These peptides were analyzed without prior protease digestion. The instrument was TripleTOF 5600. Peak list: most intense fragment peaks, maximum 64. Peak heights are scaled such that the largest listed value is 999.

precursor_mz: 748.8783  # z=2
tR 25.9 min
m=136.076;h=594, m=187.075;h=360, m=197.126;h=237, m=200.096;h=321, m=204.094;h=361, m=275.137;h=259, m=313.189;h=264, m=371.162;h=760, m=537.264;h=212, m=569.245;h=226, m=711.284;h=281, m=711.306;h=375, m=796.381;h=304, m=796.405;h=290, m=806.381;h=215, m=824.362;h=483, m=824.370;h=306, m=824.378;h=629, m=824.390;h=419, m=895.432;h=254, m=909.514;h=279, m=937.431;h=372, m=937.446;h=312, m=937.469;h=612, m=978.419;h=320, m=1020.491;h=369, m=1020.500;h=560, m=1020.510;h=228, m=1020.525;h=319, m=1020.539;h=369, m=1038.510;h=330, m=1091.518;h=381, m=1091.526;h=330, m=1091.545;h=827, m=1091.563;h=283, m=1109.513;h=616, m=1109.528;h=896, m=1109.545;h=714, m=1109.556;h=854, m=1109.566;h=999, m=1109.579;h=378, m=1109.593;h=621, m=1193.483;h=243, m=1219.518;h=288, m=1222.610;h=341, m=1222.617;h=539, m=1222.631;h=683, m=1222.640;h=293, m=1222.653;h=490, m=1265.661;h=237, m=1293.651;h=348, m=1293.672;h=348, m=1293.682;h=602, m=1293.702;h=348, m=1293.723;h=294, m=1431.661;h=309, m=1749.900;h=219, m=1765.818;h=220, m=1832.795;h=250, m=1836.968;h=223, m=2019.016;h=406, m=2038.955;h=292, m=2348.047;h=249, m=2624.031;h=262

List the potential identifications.
TWGDHGGIITAIAQG, 99%

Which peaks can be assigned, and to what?
b11 (1109.545); b12 (1222.617); b10-H2O (1020.491); y11-NH3 (1020.539); y2 (204.094); y2-NH3 (187.075); b13 (1293.651); b10 (1038.510); b11-H2O (1091.526); b9 (937.446); b8 (824.370); b7 (711.284); y3 (275.137); a13 (1265.661)